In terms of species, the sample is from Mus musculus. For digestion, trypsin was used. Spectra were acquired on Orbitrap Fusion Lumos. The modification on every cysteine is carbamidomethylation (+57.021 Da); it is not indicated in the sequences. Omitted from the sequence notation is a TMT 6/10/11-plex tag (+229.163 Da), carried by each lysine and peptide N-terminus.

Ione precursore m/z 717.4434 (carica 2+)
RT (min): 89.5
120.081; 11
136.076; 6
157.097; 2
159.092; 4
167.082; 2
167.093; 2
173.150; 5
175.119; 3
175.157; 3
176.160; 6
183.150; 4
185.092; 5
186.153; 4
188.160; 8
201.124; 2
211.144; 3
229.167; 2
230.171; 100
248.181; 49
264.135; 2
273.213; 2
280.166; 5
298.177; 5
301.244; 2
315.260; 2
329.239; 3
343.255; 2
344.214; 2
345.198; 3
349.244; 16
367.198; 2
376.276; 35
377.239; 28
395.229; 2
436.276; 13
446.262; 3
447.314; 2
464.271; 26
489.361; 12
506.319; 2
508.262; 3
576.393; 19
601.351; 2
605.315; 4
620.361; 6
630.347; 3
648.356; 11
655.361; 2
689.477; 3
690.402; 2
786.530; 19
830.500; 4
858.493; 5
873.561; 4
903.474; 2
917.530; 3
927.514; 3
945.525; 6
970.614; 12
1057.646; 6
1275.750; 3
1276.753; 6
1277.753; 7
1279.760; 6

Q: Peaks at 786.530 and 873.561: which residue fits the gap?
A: Difference 87.031, in line with serine (S) (residue mass 87.032).

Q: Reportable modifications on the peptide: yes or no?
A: No, none.

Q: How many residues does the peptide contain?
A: 9 residues.

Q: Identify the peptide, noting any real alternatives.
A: FSPSPLSIK, confident, 99%

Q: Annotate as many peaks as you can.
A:
ion	m/z
Imm-F	120.081
int. SP-CO	157.097
int. SP-H2O	167.082
int. PL-CO	183.150
int. SP	185.092
int. LS	201.124
int. PL	211.144
tag ion	230.171
int. SPL-H2O	280.166
int. SPL	298.177
a1	349.244
y1	376.276
b1	377.239
int. PSPL	395.229
a2	436.276
b2-H2O	446.262
b2	464.271
y2	489.361
y3	576.393
a4	620.361
b4-H2O	630.347
b4	648.356
y4	689.477
y5	786.530
a6	830.500
b6	858.493
y6	873.561
a7	917.530
b7-H2O	927.514
b7	945.525
y7	970.614
y8	1057.646

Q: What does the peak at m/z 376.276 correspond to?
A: The signal at m/z 376.276 is annotated y1: the last residue (K), charge 1+.

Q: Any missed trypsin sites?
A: None present.